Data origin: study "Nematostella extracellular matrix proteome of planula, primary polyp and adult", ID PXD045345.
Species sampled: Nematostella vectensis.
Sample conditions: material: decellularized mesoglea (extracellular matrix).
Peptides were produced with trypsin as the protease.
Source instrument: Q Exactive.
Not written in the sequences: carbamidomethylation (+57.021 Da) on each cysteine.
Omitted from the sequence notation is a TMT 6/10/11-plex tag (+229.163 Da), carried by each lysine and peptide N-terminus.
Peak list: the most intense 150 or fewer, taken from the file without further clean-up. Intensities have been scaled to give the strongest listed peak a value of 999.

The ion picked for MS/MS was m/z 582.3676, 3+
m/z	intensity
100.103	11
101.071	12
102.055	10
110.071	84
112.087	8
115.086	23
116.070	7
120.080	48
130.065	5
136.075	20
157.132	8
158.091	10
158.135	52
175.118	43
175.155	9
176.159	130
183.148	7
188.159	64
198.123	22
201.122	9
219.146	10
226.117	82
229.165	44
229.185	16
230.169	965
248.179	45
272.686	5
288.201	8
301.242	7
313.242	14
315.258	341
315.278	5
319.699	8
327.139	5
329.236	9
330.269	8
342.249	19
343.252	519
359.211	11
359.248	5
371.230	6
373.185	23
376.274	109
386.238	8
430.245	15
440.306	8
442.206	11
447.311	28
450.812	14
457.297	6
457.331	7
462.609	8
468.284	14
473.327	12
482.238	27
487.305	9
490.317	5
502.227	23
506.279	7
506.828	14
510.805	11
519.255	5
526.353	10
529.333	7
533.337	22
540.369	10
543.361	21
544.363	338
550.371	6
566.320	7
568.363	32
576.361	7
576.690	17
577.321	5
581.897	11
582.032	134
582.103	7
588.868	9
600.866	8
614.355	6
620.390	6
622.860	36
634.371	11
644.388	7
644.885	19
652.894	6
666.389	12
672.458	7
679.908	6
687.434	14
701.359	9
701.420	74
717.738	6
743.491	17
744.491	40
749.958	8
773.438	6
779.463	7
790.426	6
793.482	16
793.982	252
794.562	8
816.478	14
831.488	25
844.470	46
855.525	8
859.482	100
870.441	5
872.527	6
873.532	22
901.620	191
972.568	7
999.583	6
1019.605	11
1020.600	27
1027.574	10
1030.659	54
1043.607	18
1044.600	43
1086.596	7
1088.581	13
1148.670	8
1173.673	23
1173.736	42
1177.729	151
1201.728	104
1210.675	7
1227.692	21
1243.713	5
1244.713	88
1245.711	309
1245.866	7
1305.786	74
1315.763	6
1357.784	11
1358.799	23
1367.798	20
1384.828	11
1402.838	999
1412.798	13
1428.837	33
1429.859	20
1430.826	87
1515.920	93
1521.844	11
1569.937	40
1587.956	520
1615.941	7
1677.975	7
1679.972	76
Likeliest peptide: LPQFEKPAK
Confidence: confident, 99%
Molecular formula: C74[13C]12H140N15[15N]3O19; Precursor mass error: -2.6 ppm; Bond coverage: 8 of 8; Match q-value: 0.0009; From protein: AIMP2 thioredoxin-like domain-containing protein (NEMVEDRAFT_v1g240787, A7RUH6); Taxon: Nematostella vectensis; Observed mass: 1744.081 Da
Peak annotations: 376.274 -> y(1) | 447.311 -> y(2) | 544.363 -> y(3) | 272.686 -> y(3)²⁺ | 901.620 -> y(4) | 1030.659 -> y(5) | 1177.729 -> y(6) | 1305.786 -> y(7) | 1402.838 -> y(8) | 468.284 -> y(8)³⁺ | 343.252 -> b(1) | 440.306 -> b(2) | 568.363 -> b(3) | 844.470 -> b(5) | 1201.728 -> b(6) | 359.248 -> y(1)-NH3 | 526.353 -> y(3)-H2O | 506.828 -> y(5)-H2O²⁺ | 644.388 -> y(7)-H2O²⁺ | 644.885 -> y(7)-NH3²⁺ | 1384.828 -> y(8)-H2O | 315.258 -> a(1) | 540.369 -> a(3) | 816.478 -> a(5) | 1173.736 -> a(6) | 576.361 -> precursor-H2O³⁺ | 576.690 -> precursor-NH3³⁺ | 198.123 -> internal-PQ-CO | 226.117 -> internal-PQ | 373.185 -> internal-PQF | 487.305 -> internal-EK | 502.227 -> internal-PQFE | 634.371 -> internal-FEK | 859.482 -> internal-PQFEK | 101.071 -> Imm-Q | 102.055 -> Imm-E | 120.080 -> Imm-F | 230.169 -> intact tag